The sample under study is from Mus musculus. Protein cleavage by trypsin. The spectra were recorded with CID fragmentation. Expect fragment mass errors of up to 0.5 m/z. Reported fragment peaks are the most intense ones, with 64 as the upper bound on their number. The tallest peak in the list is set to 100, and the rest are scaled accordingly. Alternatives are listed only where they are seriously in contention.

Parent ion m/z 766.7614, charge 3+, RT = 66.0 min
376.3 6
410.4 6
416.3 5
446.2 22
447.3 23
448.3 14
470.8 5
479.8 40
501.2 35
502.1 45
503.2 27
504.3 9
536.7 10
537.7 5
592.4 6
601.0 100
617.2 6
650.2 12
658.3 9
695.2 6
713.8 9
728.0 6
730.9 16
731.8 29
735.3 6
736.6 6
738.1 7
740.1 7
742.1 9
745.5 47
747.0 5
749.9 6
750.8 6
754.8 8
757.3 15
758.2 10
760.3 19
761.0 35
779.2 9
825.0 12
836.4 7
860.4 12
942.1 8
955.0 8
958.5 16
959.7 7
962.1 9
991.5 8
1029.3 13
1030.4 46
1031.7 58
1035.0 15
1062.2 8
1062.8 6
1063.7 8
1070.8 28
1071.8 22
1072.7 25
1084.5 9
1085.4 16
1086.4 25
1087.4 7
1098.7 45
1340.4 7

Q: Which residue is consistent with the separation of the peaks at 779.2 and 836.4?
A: For a gap of 57.2, the match is glycine (G), with residue mass 57.0.

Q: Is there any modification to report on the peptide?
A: Yes: a TMT 6/10/11-plex tag on the N-terminus, a TMT 6/10/11-plex tag on K14 and a TMT 6/10/11-plex tag on K15.

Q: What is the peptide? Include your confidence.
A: [+229.1629]-SVYAEGFDGANPQK[+229.1629]K[+229.1629]
Reliability: confident

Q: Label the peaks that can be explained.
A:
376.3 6 y1
410.4 6 unknown
416.3 5 b2
446.2 22 unknown
447.3 23 unknown
448.3 14 unknown
470.8 5 unknown
479.8 40 y4 2+
501.2 35 unknown
502.1 45 unknown
503.2 27 unknown
504.3 9 unknown
536.7 10 unknown
537.7 5 unknown
592.4 6 unknown
601.0 100 y7 2+
617.2 6 unknown
650.2 12 b4
658.3 9 y8 2+
695.2 6 unknown
713.8 9 unknown
728.0 6 unknown
730.9 16 unknown
731.8 29 y9 2+
735.3 6 unknown
736.6 6 unknown
738.1 7 unknown
740.1 7 unknown
742.1 9 unknown
745.5 47 unknown
747.0 5 unknown
749.9 6 unknown
750.8 6 unknown
754.8 8 unknown
757.3 15 unknown
758.2 10 unknown
760.3 19 unknown
761.0 35 unknown
779.2 9 b5
825.0 12 y11 2+
836.4 7 b6
860.4 12 y12 2+
942.1 8 y13 2+
955.0 8 unknown
958.5 16 y4
959.7 7 unknown
962.1 9 b14 2+
991.5 8 y14 2+
1029.3 13 unknown
1030.4 46 unknown
1031.7 58 unknown
1035.0 15 unknown
1062.2 8 unknown
1062.8 6 unknown
1063.7 8 unknown
1070.8 28 unknown
1071.8 22 unknown
1072.7 25 y5
1084.5 9 unknown
1085.4 16 unknown
1086.4 25 unknown
1087.4 7 unknown
1098.7 45 b8
1340.4 7 unknown